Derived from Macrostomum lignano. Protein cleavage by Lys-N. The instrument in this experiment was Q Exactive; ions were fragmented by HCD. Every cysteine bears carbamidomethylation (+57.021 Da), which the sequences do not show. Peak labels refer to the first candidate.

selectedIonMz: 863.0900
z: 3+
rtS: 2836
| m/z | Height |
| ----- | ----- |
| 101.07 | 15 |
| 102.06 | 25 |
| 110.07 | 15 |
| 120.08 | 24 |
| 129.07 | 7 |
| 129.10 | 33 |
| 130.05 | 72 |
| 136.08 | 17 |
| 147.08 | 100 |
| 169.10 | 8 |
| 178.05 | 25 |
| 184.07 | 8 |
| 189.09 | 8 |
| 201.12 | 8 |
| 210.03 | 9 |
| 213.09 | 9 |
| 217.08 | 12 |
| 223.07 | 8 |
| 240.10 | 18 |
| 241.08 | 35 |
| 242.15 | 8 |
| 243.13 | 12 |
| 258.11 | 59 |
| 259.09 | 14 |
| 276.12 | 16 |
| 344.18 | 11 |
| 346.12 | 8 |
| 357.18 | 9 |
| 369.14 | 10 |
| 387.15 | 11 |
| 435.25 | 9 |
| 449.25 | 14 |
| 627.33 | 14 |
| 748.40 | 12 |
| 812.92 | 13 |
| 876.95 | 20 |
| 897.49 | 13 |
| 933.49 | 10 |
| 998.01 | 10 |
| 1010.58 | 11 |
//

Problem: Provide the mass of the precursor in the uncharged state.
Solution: 2586.248 Da, from (m/z − 1.00728) × 3.

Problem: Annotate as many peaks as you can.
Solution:
147.08 y1 +Q
276.12 y2 +E
897.49 b7
449.25 b7 2+
1010.58 b8 +I
627.33 b10 2+ +QD
748.40 b12 2+ +LE
812.92 b13 2+ +E
876.95 b14 2+ +Q
933.49 b15 2+ +L
998.01 b16 2+ +E
129.07 y1-H2O
130.05 y1-NH3
258.11 y2-H2O
259.09 y2-NH3
387.15 y3-H2O
189.09 internal-TS
217.08 internal-SE
242.15 internal-IQ
243.13 internal-LE
344.18 internal-LET
346.12 internal-SEE
357.18 internal-IQD
101.07 immonium Q
102.06 immonium E

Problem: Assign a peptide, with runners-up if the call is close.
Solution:
- KREQQQVIQDLEEQLETSEEQ - high, 99%

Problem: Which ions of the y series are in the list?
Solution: y1 and y2.

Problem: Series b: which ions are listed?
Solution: b7, b8, b10, b12, b13, b14, b15 and b16.